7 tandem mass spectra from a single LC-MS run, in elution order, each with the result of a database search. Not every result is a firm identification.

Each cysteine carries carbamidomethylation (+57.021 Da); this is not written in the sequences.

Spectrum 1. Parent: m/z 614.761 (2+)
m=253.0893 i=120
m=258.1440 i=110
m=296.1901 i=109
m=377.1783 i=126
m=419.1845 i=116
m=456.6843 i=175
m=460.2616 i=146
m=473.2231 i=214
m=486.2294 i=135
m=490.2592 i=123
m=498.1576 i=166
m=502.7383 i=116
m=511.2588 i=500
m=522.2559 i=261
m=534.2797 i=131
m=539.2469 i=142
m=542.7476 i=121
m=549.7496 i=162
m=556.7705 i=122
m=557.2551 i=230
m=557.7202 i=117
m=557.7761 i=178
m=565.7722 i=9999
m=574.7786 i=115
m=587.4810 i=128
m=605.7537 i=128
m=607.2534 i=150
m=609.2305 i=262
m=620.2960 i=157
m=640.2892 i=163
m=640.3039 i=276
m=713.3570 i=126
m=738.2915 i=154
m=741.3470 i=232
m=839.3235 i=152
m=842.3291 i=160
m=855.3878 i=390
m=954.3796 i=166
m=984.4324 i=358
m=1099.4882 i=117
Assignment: S[+79.9663]RDAVETNEK (prob. 99%)
Chemical formula: C45H78N15O23P
Explained intensity: 77%
Backbone bonds with an ion: 3 of 9
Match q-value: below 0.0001
Peaks accounted for:
m=253.0893 i=120 n/a
m=258.1440 i=110 y2-H2O
m=296.1901 i=109 n/a
m=377.1783 i=126 n/a
m=419.1845 i=116 n/a
m=456.6843 i=175 n/a
m=460.2616 i=146 n/a
m=473.2231 i=214 n/a
m=486.2294 i=135 n/a
m=490.2592 i=123 n/a
m=498.1576 i=166 n/a
m=502.7383 i=116 n/a
m=511.2588 i=500 b5-H3PO4
m=522.2559 i=261 y9-H2O++
m=534.2797 i=131 n/a
m=539.2469 i=142 n/a
m=542.7476 i=121 n/a
m=549.7496 i=162 n/a
m=556.7705 i=122 n/a
m=557.2551 i=230 n/a
m=557.7202 i=117 n/a
m=557.7761 i=178 n/a
m=565.7722 i=9999 prec-H3PO4++
m=574.7786 i=115 n/a
m=587.4810 i=128 n/a
m=605.7537 i=128 prec-H2O++
m=607.2534 i=150 n/a
m=609.2305 i=262 b5
m=620.2960 i=157 y5
m=640.2892 i=163 n/a
m=640.3039 i=276 b6-H3PO4
m=713.3570 i=126 n/a
m=738.2915 i=154 b6
m=741.3470 i=232 b7-H3PO4
m=839.3235 i=152 b7
m=842.3291 i=160 n/a
m=855.3878 i=390 b8-H3PO4
m=954.3796 i=166 n/a
m=984.4324 i=358 b9-H3PO4
m=1099.4882 i=117 n/a

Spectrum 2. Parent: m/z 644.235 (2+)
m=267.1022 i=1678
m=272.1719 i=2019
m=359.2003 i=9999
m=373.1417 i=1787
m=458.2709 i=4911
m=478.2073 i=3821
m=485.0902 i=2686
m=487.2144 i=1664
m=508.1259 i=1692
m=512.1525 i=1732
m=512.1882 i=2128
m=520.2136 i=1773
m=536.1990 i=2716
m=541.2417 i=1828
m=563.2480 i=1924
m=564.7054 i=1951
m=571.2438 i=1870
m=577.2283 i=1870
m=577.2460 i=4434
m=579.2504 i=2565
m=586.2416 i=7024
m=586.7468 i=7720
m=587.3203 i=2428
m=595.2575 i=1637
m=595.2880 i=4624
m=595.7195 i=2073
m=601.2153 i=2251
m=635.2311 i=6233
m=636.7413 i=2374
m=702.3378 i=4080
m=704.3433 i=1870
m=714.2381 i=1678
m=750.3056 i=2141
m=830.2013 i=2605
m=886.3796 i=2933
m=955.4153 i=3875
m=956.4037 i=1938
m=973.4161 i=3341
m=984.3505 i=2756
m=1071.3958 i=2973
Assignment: S[+79.9663]GS[+79.9663]PDPEVPSR (prob. 85%)
Chemical formula: C46H76N14O25P2
Explained intensity: 23%
Backbone bonds with an ion: 3 of 10
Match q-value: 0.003
Peaks accounted for:
m=267.1022 i=1678 n/a
m=272.1719 i=2019 n/a
m=359.2003 i=9999 y3
m=373.1417 i=1787 n/a
m=458.2709 i=4911 y4
m=478.2073 i=3821 n/a
m=485.0902 i=2686 n/a
m=487.2144 i=1664 n/a
m=508.1259 i=1692 n/a
m=512.1525 i=1732 n/a
m=512.1882 i=2128 n/a
m=520.2136 i=1773 n/a
m=536.1990 i=2716 n/a
m=541.2417 i=1828 n/a
m=563.2480 i=1924 n/a
m=564.7054 i=1951 n/a
m=571.2438 i=1870 n/a
m=577.2283 i=1870 n/a
m=577.2460 i=4434 n/a
m=579.2504 i=2565 n/a
m=586.2416 i=7024 n/a
m=586.7468 i=7720 n/a
m=587.3203 i=2428 y5
m=595.2575 i=1637 prec-H3PO4++
m=595.2880 i=4624 n/a
m=595.7195 i=2073 n/a
m=601.2153 i=2251 n/a
m=635.2311 i=6233 prec-H2O++
m=636.7413 i=2374 n/a
m=702.3378 i=4080 n/a
m=704.3433 i=1870 n/a
m=714.2381 i=1678 n/a
m=750.3056 i=2141 n/a
m=830.2013 i=2605 b7
m=886.3796 i=2933 n/a
m=955.4153 i=3875 n/a
m=956.4037 i=1938 n/a
m=973.4161 i=3341 n/a
m=984.3505 i=2756 n/a
m=1071.3958 i=2973 n/a

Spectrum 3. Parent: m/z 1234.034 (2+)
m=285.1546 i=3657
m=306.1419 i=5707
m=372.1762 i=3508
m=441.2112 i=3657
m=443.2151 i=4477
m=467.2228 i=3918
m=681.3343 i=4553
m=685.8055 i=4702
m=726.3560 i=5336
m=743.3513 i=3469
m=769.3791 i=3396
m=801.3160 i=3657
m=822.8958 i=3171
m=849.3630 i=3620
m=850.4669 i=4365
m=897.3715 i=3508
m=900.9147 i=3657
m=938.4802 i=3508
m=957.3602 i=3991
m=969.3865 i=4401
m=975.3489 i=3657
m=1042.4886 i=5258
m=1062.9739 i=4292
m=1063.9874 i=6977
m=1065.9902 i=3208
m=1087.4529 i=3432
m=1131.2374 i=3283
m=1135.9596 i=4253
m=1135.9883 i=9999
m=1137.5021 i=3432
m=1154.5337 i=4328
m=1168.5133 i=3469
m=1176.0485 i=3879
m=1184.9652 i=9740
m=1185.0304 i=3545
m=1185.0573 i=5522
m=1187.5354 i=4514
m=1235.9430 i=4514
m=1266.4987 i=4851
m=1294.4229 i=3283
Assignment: AASAAAASAAAASAASGS[+79.9663]PGPGEGSAGGEK (prob. 35%); AASAAAASAAAASAASGSPGPGEGS[+79.9663]AGGEK (prob. 20%)
Same sequence; the site is what is uncertain.
Peaks accounted for, assuming the first:
m=285.1546 i=3657 n/a
m=306.1419 i=5707 n/a
m=372.1762 i=3508 n/a
m=441.2112 i=3657 n/a
m=443.2151 i=4477 n/a
m=467.2228 i=3918 n/a
m=681.3343 i=4553 n/a
m=685.8055 i=4702 n/a
m=726.3560 i=5336 n/a
m=743.3513 i=3469 n/a
m=769.3791 i=3396 n/a
m=801.3160 i=3657 n/a
m=822.8958 i=3171 n/a
m=849.3630 i=3620 n/a
m=850.4669 i=4365 n/a
m=897.3715 i=3508 n/a
m=900.9147 i=3657 n/a
m=938.4802 i=3508 n/a
m=957.3602 i=3991 n/a
m=969.3865 i=4401 n/a
m=975.3489 i=3657 n/a
m=1042.4886 i=5258 y12
m=1062.9739 i=4292 n/a
m=1063.9874 i=6977 n/a
m=1065.9902 i=3208 n/a
m=1087.4529 i=3432 n/a
m=1131.2374 i=3283 n/a
m=1135.9596 i=4253 n/a
m=1135.9883 i=9999 n/a
m=1137.5021 i=3432 n/a
m=1154.5337 i=4328 n/a
m=1168.5133 i=3469 y14-H3PO4
m=1176.0485 i=3879 n/a
m=1184.9652 i=9740 n/a
m=1185.0304 i=3545 n/a
m=1185.0573 i=5522 prec-H3PO4++
m=1187.5354 i=4514 n/a
m=1235.9430 i=4514 n/a
m=1266.4987 i=4851 y14
m=1294.4229 i=3283 n/a

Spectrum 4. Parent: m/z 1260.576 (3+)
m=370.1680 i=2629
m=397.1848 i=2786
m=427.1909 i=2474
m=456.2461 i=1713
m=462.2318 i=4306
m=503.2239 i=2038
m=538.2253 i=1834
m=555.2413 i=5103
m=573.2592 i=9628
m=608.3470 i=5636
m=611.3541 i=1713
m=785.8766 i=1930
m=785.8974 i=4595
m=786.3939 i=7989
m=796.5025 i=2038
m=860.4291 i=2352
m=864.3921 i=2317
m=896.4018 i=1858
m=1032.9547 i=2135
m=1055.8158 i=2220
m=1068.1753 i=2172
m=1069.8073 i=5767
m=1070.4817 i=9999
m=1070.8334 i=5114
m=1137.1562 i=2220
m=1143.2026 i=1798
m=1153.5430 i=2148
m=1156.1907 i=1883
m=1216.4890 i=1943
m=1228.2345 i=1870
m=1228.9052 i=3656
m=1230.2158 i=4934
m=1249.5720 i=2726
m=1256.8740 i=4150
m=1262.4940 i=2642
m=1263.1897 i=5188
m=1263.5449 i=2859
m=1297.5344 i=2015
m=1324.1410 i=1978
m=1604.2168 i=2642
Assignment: AGQGTSAPPEAS[+79.9663]PTAAPESSTSFPPAPTSGMSHPPPAAR (prob. 50%); AGQGTSAPPEASPT[+79.9663]AAPESSTSFPPAPTSGMSHPPPAAR (prob. 5%)
Same sequence; the site is what is uncertain.
Peaks accounted for, assuming the first:
m=370.1680 i=2629 n/a
m=397.1848 i=2786 b5-H2O
m=427.1909 i=2474 n/a
m=456.2461 i=1713 n/a
m=462.2318 i=4306 n/a
m=503.2239 i=2038 n/a
m=538.2253 i=1834 n/a
m=555.2413 i=5103 b7-H2O
m=573.2592 i=9628 b7
m=608.3470 i=5636 y6
m=611.3541 i=1713 n/a
m=785.8766 i=1930 n/a
m=785.8974 i=4595 y16++
m=786.3939 i=7989 y16++ 13C
m=796.5025 i=2038 n/a
m=860.4291 i=2352 n/a
m=864.3921 i=2317 n/a
m=896.4018 i=1858 b10
m=1032.9547 i=2135 n/a
m=1055.8158 i=2220 n/a
m=1068.1753 i=2172 n/a
m=1069.8073 i=5767 n/a
m=1070.4817 i=9999 n/a
m=1070.8334 i=5114 n/a
m=1137.1562 i=2220 n/a
m=1143.2026 i=1798 n/a
m=1153.5430 i=2148 y23++
m=1156.1907 i=1883 n/a
m=1216.4890 i=1943 n/a
m=1228.2345 i=1870 n/a
m=1228.9052 i=3656 n/a
m=1230.2158 i=4934 n/a
m=1249.5720 i=2726 n/a
m=1256.8740 i=4150 n/a
m=1262.4940 i=2642 n/a
m=1263.1897 i=5188 n/a
m=1263.5449 i=2859 n/a
m=1297.5344 i=2015 n/a
m=1324.1410 i=1978 n/a
m=1604.2168 i=2642 y32++

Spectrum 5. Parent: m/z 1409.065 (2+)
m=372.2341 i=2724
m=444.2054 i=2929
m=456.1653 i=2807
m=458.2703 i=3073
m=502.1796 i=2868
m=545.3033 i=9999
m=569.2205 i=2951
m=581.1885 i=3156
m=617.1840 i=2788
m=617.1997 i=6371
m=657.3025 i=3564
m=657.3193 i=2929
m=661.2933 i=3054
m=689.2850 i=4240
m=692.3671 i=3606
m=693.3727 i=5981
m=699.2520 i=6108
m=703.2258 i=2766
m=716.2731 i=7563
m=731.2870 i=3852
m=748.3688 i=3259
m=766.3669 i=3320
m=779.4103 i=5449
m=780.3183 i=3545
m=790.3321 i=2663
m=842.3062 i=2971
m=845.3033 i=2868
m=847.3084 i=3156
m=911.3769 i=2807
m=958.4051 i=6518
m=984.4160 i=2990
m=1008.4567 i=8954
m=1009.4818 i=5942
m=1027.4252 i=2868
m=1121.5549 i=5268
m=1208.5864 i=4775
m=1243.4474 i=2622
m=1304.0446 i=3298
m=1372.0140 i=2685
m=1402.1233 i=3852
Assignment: VENEDEELS[+79.9663]SS[+79.9663]TESIDNSFSSPVR (prob. 25%); VENEDEELSS[+79.9663]S[+79.9663]TESIDNSFSSPVR (prob. 20%); VENEDEELS[+79.9663]S[+79.9663]STESIDNSFSSPVR (prob. 20%); VENEDEELS[+79.9663]SST[+79.9663]ESIDNSFSSPVR (prob. 10%)
Same sequence; the site is what is uncertain.
Peaks accounted for, assuming the first:
m=372.2341 i=2724 n/a
m=444.2054 i=2929 n/a
m=456.1653 i=2807 n/a
m=458.2703 i=3073 y4
m=502.1796 i=2868 n/a
m=545.3033 i=9999 y5
m=569.2205 i=2951 b5-H2O
m=581.1885 i=3156 n/a
m=617.1840 i=2788 n/a
m=617.1997 i=6371 n/a
m=657.3025 i=3564 n/a
m=657.3193 i=2929 n/a
m=661.2933 i=3054 n/a
m=689.2850 i=4240 n/a
m=692.3671 i=3606 y6
m=693.3727 i=5981 n/a
m=699.2520 i=6108 b6-NH3
m=703.2258 i=2766 n/a
m=716.2731 i=7563 b6
m=731.2870 i=3852 n/a
m=748.3688 i=3259 n/a
m=766.3669 i=3320 n/a
m=779.4103 i=5449 y7
m=780.3183 i=3545 n/a
m=790.3321 i=2663 n/a
m=842.3062 i=2971 n/a
m=845.3033 i=2868 b7
m=847.3084 i=3156 n/a
m=911.3769 i=2807 n/a
m=958.4051 i=6518 b8
m=984.4160 i=2990 n/a
m=1008.4567 i=8954 y9
m=1009.4818 i=5942 n/a
m=1027.4252 i=2868 b9-H3PO4
m=1121.5549 i=5268 y10
m=1208.5864 i=4775 y11
m=1243.4474 i=2622 n/a
m=1304.0446 i=3298 n/a
m=1372.0140 i=2685 n/a
m=1402.1233 i=3852 n/a

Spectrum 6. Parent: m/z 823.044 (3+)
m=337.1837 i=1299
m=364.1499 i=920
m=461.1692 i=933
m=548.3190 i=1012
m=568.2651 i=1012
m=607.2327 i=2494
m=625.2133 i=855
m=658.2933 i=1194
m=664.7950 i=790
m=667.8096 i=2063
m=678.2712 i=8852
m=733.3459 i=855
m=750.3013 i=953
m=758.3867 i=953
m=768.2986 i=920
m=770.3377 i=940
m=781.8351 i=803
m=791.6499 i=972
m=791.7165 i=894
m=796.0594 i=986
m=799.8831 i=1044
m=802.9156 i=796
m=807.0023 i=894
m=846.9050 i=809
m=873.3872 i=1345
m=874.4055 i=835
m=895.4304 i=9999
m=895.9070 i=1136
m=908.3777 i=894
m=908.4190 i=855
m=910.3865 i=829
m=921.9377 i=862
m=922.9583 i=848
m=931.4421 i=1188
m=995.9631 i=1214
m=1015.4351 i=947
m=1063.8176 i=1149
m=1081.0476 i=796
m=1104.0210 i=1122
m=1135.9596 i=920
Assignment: DFTNEAPPAPLPDASASPLS[+79.9663]PHR (prob. 45%); DFTNEAPPAPLPDASAS[+79.9663]PLSPHR (prob. 10%)
Same sequence; the site is what is uncertain.
Peaks accounted for, assuming the first:
m=337.1837 i=1299 int APPA
m=364.1499 i=920 b3
m=461.1692 i=933 b4-NH3
m=548.3190 i=1012 n/a
m=568.2651 i=1012 n/a
m=607.2327 i=2494 b5
m=625.2133 i=855 n/a
m=658.2933 i=1194 n/a
m=664.7950 i=790 n/a
m=667.8096 i=2063 n/a
m=678.2712 i=8852 b6
m=733.3459 i=855 n/a
m=750.3013 i=953 n/a
m=758.3867 i=953 n/a
m=768.2986 i=920 n/a
m=770.3377 i=940 n/a
m=781.8351 i=803 n/a
m=791.6499 i=972 n/a
m=791.7165 i=894 n/a
m=796.0594 i=986 n/a
m=799.8831 i=1044 n/a
m=802.9156 i=796 n/a
m=807.0023 i=894 n/a
m=846.9050 i=809 y16++
m=873.3872 i=1345 y7
m=874.4055 i=835 n/a
m=895.4304 i=9999 y17++
m=895.9070 i=1136 n/a
m=908.3777 i=894 n/a
m=908.4190 i=855 n/a
m=910.3865 i=829 n/a
m=921.9377 i=862 y18-H2O++
m=922.9583 i=848 n/a
m=931.4421 i=1188 n/a
m=995.9631 i=1214 n/a
m=1015.4351 i=947 n/a
m=1063.8176 i=1149 n/a
m=1081.0476 i=796 n/a
m=1104.0210 i=1122 n/a
m=1135.9596 i=920 n/a

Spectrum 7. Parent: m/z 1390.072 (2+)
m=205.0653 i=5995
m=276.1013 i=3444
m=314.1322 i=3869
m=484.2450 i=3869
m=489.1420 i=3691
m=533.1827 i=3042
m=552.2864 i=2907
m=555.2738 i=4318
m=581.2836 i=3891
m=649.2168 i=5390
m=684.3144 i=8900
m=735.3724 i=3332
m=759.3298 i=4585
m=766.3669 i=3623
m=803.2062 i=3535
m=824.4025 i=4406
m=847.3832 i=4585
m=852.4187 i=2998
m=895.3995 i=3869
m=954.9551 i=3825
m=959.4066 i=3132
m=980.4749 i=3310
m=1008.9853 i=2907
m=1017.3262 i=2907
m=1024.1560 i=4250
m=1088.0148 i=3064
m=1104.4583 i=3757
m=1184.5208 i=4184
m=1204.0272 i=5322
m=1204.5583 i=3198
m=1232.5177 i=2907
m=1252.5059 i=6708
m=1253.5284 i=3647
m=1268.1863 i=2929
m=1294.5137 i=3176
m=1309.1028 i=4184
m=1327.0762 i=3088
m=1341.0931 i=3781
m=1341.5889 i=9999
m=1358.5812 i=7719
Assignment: M[+15.9949]GAPESGLAEYLFDKHTLGDS[+79.9663]DNES (prob. 70%); M[+15.9949]GAPESGLAEYLFDKHT[+79.9663]LGDSDNES (prob. 15%); M[+15.9949]GAPESGLAEYLFDKHTLGDSDNES[+79.9663] (prob. 5%)
Same sequence; the site is what is uncertain.
Peaks accounted for, assuming the first:
m=205.0653 i=5995 b2
m=276.1013 i=3444 b3
m=314.1322 i=3869 int PES
m=484.2450 i=3869 n/a
m=489.1420 i=3691 n/a
m=533.1827 i=3042 y5-H3PO4
m=552.2864 i=2907 n/a
m=555.2738 i=4318 int PESGLA
m=581.2836 i=3891 n/a
m=649.2168 i=5390 n/a
m=684.3144 i=8900 n/a
m=735.3724 i=3332 n/a
m=759.3298 i=4585 b8
m=766.3669 i=3623 b9-CH4SO
m=803.2062 i=3535 y7
m=824.4025 i=4406 n/a
m=847.3832 i=4585 n/a
m=852.4187 i=2998 n/a
m=895.3995 i=3869 n/a
m=954.9551 i=3825 n/a
m=959.4066 i=3132 b10
m=980.4749 i=3310 b18-NH3++
m=1008.9853 i=2907 b19-NH3++
m=1017.3262 i=2907 y9
m=1024.1560 i=4250 n/a
m=1088.0148 i=3064 n/a
m=1104.4583 i=3757 b11-H2O
m=1184.5208 i=4184 y11-H3PO4
m=1204.0272 i=5322 n/a
m=1204.5583 i=3198 n/a
m=1232.5177 i=2907 n/a
m=1252.5059 i=6708 y22++
m=1253.5284 i=3647 n/a
m=1268.1863 i=2929 n/a
m=1294.5137 i=3176 n/a
m=1309.1028 i=4184 n/a
m=1327.0762 i=3088 n/a
m=1341.0931 i=3781 prec-H3PO4++
m=1341.5889 i=9999 prec-H3PO4++ 13C
m=1358.5812 i=7719 n/a

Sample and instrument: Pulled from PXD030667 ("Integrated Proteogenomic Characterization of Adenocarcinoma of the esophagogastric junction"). The specimen is from Homo sapiens. Protein digestion was performed with trypsin. The peptides were measured on autoflex.